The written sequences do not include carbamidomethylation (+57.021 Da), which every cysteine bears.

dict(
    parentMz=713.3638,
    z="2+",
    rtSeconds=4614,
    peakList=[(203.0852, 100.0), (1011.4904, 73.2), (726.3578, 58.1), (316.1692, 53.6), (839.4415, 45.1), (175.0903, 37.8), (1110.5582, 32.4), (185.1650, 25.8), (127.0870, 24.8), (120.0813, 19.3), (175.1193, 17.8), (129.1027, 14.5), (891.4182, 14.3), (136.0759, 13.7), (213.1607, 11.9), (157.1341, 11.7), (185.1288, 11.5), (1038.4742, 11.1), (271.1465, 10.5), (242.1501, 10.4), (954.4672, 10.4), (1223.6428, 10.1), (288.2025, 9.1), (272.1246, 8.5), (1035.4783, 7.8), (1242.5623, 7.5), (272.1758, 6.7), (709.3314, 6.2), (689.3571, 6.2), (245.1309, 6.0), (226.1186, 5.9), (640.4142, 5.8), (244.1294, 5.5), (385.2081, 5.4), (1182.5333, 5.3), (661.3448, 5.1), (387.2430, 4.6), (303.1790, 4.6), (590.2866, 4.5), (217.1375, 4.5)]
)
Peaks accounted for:
136.0759 immonium Y
175.0903 a(2)
175.1193 y(1)
185.1650 internal LV-CO
203.0852 b(2)
213.1607 internal LV
217.1375 internal ML-CO
245.1309 internal ML
272.1246 internal VGD
303.1790 y(2)
316.1692 b(3)
385.2081 internal LVGD
709.3314 y(5)-NH3
726.3578 y(5)
839.4415 y(6)
954.4672 y(7)
1011.4904 y(8)
1110.5582 y(9)
1223.6428 y(10)
Hits: {"AMLVGDLPYYQR": "very strong, 99%"}
PTMs: none
Molecular formula: C65H100N16O18S
Monoisotopic mass: 1424.7122 Da
Intensity explained: 72%
Protein's organism: Paracoccus denitrificans
Residues whose order the peaks leave open: A1-M2, P8-Y10

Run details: Sample species: Paracoccus denitrificans PD1222. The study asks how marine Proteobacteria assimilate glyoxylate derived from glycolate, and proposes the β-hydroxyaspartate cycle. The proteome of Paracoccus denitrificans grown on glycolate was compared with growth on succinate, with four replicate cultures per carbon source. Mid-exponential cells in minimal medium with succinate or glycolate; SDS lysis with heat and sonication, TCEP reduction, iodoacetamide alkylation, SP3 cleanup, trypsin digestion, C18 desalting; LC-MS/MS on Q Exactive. The sample: strain: PD1222; material: cells; time: mid-exponential phase; extract: SDS lysate, tryptic peptides (SP3). For digestion, trypsin was used. Note that the instrument was Q Exactive.